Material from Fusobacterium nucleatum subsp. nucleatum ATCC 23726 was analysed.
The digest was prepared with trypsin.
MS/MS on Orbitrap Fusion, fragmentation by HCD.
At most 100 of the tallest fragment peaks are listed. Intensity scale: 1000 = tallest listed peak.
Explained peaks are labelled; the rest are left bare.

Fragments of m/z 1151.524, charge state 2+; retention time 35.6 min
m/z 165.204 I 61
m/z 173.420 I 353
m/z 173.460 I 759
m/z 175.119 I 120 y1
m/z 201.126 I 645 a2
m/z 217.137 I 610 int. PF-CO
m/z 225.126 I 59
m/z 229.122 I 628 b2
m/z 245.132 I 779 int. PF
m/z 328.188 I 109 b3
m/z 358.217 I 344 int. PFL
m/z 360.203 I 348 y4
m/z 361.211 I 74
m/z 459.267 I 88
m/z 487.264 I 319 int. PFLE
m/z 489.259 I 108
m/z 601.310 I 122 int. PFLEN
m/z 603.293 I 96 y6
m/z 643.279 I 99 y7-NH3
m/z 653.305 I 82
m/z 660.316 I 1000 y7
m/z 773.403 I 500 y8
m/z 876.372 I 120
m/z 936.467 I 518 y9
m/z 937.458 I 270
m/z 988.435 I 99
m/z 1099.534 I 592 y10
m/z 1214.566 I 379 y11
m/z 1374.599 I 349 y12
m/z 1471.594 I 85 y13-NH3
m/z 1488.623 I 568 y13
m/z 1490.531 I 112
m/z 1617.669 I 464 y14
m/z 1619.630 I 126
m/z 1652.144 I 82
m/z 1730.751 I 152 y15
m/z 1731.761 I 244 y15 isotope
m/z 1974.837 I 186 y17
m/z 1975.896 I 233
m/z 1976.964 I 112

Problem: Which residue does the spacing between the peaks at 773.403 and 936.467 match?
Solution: A residue mass of 163.063, that of tyrosine (Y), matches the observed gap of 163.064.

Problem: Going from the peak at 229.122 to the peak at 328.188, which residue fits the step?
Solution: The spacing comes out at 99.066. That corresponds to valine (V), residue mass 99.068.

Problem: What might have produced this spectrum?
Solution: DLVPFLENC(cam)DYYIGNEGGAR (very high, 99%)

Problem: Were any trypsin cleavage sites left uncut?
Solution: None present.

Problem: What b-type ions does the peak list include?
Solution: b2 and b3.